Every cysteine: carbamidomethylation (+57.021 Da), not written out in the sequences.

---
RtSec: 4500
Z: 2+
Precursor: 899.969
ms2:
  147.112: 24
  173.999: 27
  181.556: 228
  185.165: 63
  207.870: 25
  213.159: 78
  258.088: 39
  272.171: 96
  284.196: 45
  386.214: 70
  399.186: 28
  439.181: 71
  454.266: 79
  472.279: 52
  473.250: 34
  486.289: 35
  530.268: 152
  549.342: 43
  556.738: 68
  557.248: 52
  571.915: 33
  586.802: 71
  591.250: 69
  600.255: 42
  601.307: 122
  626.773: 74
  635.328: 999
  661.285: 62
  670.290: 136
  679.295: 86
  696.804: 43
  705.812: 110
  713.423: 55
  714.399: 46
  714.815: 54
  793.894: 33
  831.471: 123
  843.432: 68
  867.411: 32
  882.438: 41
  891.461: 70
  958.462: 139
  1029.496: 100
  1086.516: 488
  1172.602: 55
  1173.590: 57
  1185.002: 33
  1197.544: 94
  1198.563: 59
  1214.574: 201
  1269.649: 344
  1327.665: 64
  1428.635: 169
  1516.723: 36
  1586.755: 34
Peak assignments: y2+ +PR 272.171, y3+ +N 386.214, y4+ +S 473.250, y5+ +G 530.268, y6+ +A 601.307, y7+ +L 714.399, y8+ +E 843.432, y9+ +D 958.462, y10+ +A 1029.496, y11+ +G 1086.516, y12+ +Q 1214.574, y13+ +L 1327.665, y16+ +AST 1586.755, y16++ 793.894, b2+ +LV 213.159, b3+ +A 284.196, b5+ +ST 472.279, b7+ +LQ 713.423, b13+ 1269.649, y12-NH3+ 1197.544, b5-H2O+ 454.266, a2+ 185.165, precursor-NH3++ 891.461
Top hit: LVASTLQGADELAGSNPR
Conf.: 99%
Modifications: none
Chemical formula: C75H127N23O28
Theoretical neutral mass: 1797.9221 Da
Backbone bonds with an ion: 14 of 17
Residues whose order the peaks leave open: L1-V2, S4-T5, P17-R18

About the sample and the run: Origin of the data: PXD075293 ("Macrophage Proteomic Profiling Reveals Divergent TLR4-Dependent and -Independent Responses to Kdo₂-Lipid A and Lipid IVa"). This one is from Mus musculus. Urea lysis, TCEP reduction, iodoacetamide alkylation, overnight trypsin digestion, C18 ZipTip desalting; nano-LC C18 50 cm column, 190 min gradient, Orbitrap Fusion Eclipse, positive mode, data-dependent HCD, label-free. Sample conditions: strain: immortalized bone-marrow-derived macrophages (iBMDM); material: cells; genotype: wild type; treatment: Pam3CSK4 priming then transfected Kdo2-lipid A (double stimulation); time: 6 h priming then 24 h transfection. Peptides were produced with trypsin as the protease. Precursors were fragmented using HCD.